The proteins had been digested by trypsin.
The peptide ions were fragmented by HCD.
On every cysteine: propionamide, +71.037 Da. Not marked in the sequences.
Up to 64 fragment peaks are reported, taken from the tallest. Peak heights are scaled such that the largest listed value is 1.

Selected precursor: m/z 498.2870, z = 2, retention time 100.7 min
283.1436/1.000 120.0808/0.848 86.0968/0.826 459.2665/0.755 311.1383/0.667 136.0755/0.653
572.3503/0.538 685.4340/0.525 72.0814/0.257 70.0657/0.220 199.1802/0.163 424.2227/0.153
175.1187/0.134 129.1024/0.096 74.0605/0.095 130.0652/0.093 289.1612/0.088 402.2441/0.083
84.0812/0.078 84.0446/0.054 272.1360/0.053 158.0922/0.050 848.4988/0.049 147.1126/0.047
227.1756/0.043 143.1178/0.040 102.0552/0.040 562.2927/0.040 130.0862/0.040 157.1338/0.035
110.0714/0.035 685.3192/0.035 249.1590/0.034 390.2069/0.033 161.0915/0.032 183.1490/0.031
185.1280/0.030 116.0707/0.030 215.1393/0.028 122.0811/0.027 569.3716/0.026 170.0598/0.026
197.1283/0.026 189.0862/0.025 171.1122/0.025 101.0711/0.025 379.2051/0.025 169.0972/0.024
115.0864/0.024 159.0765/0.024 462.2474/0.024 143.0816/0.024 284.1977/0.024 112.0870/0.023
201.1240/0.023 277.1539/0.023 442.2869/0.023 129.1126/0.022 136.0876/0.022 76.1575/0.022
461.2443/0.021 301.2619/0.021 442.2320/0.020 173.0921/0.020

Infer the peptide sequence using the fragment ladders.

Taking the precursor at m/z 498.2870 with its charge of 2+, we get a neutral mass of 994.559 Da.

For the y series, read from the C-terminus and start from water plus a proton (19.018):
y1 175.1187: +156.1009 = R
y? 289.1612: +114.0425 = tentatively N, or G + G
y? 402.2441: +113.0829 = L/I
y? 459.2665: +57.0224 = G
y? 572.3503: +113.0838 = L/I
y? 685.4340: +113.0837 = L/I
y? 848.4988: +163.0648 = Y
End of the y ladder to MH+: 147.07 = F

b ladder, starting at 1.007 for a proton, read from the N-terminus:
b2 311.1383: +310.1310 = a gap that could be F + Y
b3 424.2227: +113.0844 = L/I

These steps get as far as FYLLGL<gap 114.0425>R, leaving the gaps open. Read L as L or I.

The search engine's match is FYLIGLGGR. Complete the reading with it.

GG accounts for the 114.0425 gap (calc. 114.043).
Calculated mass 994.560 Da; observed 994.559 Da.

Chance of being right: 0.99
What each peak is: 86.10 -> immonium L/I, 112.09 -> immonium R-NH3, 120.08 -> immonium F, 129.11 -> immonium R, 136.08 -> immonium Y, 143.12 -> internal-IG-CO, 158.09 -> y1-NH3, 171.11 -> internal-IG, 175.12 -> y1, 199.18 -> internal-LI-CO, 227.18 -> internal-LI, 249.16 -> internal-YL-CO, 272.14 -> y3-NH3, 277.15 -> internal-YL, 283.14 -> a2, 284.20 -> internal-LIG, 289.16 -> y3, 311.14 -> b2, 402.24 -> y4, 424.22 -> b3, 459.27 -> y5, 572.35 -> y6, 685.43 -> y7, 848.50 -> y8